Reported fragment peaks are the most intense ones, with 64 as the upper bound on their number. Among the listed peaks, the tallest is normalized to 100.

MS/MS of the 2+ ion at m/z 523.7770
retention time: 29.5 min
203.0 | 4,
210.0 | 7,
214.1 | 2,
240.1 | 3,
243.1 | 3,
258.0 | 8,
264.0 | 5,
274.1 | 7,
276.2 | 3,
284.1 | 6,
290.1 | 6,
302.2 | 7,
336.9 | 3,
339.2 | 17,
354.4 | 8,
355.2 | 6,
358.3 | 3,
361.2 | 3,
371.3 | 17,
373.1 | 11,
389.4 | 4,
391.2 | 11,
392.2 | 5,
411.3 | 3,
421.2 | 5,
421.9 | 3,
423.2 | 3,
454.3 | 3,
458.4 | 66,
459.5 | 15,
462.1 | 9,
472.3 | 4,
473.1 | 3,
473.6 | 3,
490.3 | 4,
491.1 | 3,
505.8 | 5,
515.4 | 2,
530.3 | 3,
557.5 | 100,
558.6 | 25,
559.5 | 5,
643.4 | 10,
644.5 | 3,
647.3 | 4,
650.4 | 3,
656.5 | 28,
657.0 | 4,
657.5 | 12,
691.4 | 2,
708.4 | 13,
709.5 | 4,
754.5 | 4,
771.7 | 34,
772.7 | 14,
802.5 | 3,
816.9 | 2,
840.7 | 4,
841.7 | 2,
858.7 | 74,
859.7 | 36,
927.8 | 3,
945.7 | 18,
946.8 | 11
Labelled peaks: b3 276.2; y3-NH3 354.4; y3 371.3; b4-H2O 373.1; b4 391.2; y4 458.4; y4 isotope 459.5; b5-H2O 472.3; b5 490.3; y5 557.5; y5 isotope 558.6; y6 656.5; y7-NH3 754.5; y7 771.7; y7 isotope 772.7; y8 858.7; y8 isotope 859.7; y9 945.7; y9 isotope 946.8
Ranking:
1. TSSDVVSPVR (very strong)
Mods: none; Bonds covered: 7 of 9; Neutral mass: 1045.539 Da; Cleavage: one end was not made by the enzyme

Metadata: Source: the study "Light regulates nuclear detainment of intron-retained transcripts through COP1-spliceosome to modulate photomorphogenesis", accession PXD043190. Organism(s): Arabidopsis thaliana. Sample conditions: genotype: DCS4 overexpression (Flag tag); treatment: immunoprecipitation bait DCS4 (Flag tag). Protein cleavage by trypsin. The mass spectrometer used was Orbitrap Fusion, with HCD as the fragmentation method. Fragments were measured at unit resolution, so match them within 0.5 m/z.